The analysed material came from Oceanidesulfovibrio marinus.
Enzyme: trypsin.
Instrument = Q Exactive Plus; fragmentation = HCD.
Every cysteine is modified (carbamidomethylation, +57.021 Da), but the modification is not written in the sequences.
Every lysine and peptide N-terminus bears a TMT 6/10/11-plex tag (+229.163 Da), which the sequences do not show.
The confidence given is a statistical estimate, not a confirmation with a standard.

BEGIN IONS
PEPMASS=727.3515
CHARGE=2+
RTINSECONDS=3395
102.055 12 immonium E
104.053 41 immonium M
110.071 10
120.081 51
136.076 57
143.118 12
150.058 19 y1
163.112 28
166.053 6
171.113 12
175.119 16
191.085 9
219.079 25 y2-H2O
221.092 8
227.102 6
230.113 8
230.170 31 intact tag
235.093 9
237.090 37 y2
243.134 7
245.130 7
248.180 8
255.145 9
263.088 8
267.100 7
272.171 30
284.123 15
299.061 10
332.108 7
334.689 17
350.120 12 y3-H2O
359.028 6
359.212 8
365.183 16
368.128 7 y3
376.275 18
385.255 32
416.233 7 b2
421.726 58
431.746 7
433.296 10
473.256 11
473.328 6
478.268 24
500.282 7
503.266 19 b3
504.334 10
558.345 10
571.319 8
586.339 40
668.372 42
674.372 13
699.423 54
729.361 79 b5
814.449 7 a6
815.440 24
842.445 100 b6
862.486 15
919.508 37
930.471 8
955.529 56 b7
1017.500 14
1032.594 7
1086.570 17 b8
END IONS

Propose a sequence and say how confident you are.
DASPELLMMSM
Certainty: confident